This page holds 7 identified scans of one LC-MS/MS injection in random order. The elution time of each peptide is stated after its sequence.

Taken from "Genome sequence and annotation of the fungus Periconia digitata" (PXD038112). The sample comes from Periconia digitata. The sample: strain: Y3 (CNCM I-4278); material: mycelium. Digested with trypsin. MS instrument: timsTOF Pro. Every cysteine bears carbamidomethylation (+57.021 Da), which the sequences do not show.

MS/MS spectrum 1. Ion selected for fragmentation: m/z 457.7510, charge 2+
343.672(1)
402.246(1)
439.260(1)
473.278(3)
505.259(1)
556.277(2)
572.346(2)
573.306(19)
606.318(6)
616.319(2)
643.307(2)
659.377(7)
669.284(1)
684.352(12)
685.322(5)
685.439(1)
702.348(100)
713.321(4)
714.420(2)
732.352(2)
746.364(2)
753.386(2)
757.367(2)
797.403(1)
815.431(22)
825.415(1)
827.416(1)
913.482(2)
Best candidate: VIENGQVR (0.99)
Fragment annotation:
| m/z | ion |
|---|---|
| 402.25 | y3 |
| 573.31 | y5 |
| 702.35 | y6 |
| 815.43 | y7 |
| 556.28 | y5-NH3 |
| 684.35 | y6-H2O |
| 685.32 | y6-NH3 |
Eluted at 5.5 min

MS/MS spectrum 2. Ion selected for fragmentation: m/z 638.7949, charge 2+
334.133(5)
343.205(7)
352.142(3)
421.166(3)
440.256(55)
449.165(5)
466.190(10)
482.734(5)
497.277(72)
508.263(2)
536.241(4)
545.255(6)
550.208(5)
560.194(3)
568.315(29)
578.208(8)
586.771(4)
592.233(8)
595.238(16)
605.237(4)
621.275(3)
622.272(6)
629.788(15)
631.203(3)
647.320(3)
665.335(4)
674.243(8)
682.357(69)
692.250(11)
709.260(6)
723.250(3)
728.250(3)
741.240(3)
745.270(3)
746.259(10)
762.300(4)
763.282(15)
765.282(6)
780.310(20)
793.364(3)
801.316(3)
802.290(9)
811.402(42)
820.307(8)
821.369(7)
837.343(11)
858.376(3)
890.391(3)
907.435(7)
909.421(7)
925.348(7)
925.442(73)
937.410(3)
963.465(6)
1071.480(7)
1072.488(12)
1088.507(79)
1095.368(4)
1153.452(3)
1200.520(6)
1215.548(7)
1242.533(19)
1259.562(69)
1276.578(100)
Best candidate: STYNENAGPPAR (0.99)
Fragment annotation:
| m/z | ion |
|---|---|
| 343.21 | y3 |
| 440.26 | y4 |
| 497.28 | y5 |
| 568.32 | y6 |
| 682.36 | y7 |
| 811.40 | y8 |
| 925.44 | y9 |
| 1088.51 | y10 |
| 352.14 | b3 |
| 466.19 | b4 |
| 595.24 | b5 |
| 780.31 | b7 |
| 837.34 | b8 |
| 665.34 | y7-NH3 |
| 907.44 | y9-H2O |
| 1071.48 | y10-NH3 |
| 536.24 | y10-NH3++ |
| 586.77 | y11-NH3++ |
| 334.13 | b3-H2O |
| 449.17 | b4-NH3 |
| 578.21 | b5-NH3 |
| 692.25 | b6-NH3 |
| 762.30 | b7-H2O |
| 763.28 | b7-NH3 |
| 820.31 | b8-NH3 |
| 629.79 | prec-H2O++ |
| 1276.58 | prec |
Eluted at 9.7 min

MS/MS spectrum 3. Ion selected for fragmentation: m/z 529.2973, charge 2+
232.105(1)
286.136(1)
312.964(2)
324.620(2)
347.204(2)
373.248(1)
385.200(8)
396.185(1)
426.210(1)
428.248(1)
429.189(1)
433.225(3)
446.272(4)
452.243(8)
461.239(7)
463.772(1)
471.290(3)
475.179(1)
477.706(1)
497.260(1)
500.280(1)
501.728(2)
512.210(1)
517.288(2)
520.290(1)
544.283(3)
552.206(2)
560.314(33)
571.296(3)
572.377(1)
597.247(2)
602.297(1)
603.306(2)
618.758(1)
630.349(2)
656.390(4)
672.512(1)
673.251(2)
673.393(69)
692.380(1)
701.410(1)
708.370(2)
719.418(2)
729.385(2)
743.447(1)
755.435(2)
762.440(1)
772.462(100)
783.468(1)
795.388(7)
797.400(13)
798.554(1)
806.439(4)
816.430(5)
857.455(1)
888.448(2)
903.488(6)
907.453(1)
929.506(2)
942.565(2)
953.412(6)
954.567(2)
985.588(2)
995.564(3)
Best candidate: DGIVIVNTAR (0.99)
Fragment annotation:
| m/z | ion |
|---|---|
| 347.20 | y3 |
| 461.24 | y4 |
| 560.31 | y5 |
| 673.39 | y6 |
| 772.46 | y7 |
| 942.57 | y9 |
| 286.14 | b3 |
| 385.20 | b4 |
| 755.44 | y7-NH3 |
| 520.29 | prec-H2O++ |
| 428.25 | int IVNT |
Eluted at 24.1 min

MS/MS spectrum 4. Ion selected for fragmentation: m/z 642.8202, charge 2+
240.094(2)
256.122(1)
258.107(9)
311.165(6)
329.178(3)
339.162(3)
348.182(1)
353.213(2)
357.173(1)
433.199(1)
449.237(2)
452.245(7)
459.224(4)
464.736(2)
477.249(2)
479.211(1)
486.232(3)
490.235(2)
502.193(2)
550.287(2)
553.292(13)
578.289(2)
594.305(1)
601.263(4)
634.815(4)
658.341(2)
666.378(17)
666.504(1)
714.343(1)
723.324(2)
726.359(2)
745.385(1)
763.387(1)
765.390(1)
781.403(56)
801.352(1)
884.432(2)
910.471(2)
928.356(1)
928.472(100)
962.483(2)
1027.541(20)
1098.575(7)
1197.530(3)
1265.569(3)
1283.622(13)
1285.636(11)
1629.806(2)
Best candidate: EGAVFDLTFTGK (0.99)
Fragment annotation:
| m/z | ion |
|---|---|
| 452.25 | y4 |
| 553.29 | y5 |
| 666.38 | y6 |
| 781.40 | y7 |
| 928.47 | y8 |
| 464.74 | y8++ |
| 1027.54 | y9 |
| 1098.58 | y10 |
| 258.11 | b3 |
| 357.17 | b4 |
| 763.39 | y7-H2O |
| 910.47 | y8-H2O |
| 240.09 | b3-H2O |
| 339.16 | b4-H2O |
| 486.23 | b5-H2O |
| 601.26 | b6-H2O |
| 714.34 | b7-H2O |
| 329.18 | a4 |
Eluted at 34.3 min

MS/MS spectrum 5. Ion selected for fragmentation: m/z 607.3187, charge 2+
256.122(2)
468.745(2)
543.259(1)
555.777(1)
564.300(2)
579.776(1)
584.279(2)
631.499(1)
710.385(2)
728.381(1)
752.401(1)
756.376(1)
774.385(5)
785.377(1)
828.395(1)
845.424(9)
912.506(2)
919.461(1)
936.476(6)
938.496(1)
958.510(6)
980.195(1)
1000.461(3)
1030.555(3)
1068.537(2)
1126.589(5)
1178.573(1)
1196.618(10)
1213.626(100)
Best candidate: SPALANRPEMK (0.99)
Fragment annotation:
| m/z | ion |
|---|---|
| 774.39 | y6 |
| 845.42 | y7 |
| 958.51 | y8 |
| 1126.59 | y10 |
| 256.12 | b3 |
| 710.39 | b7 |
| 936.48 | b9 |
| 468.75 | b9++ |
| 756.38 | y6-H2O |
| 828.40 | y7-NH3 |
| 919.46 | b9-NH3 |
| 1213.63 | prec |
Eluted at 10.3 min

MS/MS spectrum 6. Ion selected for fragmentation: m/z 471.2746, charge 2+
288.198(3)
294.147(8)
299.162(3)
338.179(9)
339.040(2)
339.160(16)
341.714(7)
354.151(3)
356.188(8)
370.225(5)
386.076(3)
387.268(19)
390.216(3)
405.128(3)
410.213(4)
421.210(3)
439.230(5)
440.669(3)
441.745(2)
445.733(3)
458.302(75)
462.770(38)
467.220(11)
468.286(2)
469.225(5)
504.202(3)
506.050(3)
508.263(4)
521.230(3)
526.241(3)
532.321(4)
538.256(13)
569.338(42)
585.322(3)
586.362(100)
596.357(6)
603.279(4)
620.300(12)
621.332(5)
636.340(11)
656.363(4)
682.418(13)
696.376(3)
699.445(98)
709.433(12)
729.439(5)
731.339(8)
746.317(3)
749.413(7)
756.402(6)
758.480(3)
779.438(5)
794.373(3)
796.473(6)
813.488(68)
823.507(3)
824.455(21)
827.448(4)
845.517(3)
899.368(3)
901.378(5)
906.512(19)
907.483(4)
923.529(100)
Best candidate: QNLQAVIR (0.99)
Fragment annotation:
| m/z | ion |
|---|---|
| 288.20 | y2 |
| 387.27 | y3 |
| 458.30 | y4 |
| 586.36 | y5 |
| 699.45 | y6 |
| 813.49 | y7 |
| 356.19 | b3 |
| 569.34 | y5-NH3 |
| 682.42 | y6-NH3 |
| 341.71 | y6-NH3++ |
| 338.18 | b3-H2O |
| 339.16 | b3-NH3 |
| 467.22 | b4-NH3 |
| 538.26 | b5-NH3 |
| 636.34 | b6-H2O |
Eluted at 15.8 min

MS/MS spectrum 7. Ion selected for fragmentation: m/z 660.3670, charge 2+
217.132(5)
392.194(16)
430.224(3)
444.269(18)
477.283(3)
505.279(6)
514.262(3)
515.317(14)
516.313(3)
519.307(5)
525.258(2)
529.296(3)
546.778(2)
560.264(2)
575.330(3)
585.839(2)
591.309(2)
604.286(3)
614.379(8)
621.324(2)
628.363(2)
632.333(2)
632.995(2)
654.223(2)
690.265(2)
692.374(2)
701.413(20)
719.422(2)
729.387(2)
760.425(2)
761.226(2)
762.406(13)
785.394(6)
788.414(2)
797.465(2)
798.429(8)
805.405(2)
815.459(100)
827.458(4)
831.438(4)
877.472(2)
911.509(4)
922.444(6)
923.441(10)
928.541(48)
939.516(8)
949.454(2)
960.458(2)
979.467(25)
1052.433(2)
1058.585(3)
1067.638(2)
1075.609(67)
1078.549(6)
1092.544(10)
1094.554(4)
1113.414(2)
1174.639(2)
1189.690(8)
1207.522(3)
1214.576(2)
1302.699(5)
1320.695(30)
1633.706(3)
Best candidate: MIFINSVAPTVK (0.99)
Fragment annotation:
| m/z | ion |
|---|---|
| 515.32 | y5 |
| 614.38 | y6 |
| 701.41 | y7 |
| 815.46 | y8 |
| 928.54 | y9 |
| 1075.61 | y10 |
| 392.19 | b3 |
| 505.28 | b4 |
| 798.43 | y8-NH3 |
| 911.51 | y9-NH3 |
| 1058.59 | y10-NH3 |
| 529.30 | y10-H2O++ |
| 585.84 | y11-H2O++ |
| 217.13 | a2 |
| 477.28 | a4 |
Eluted at 32.0 min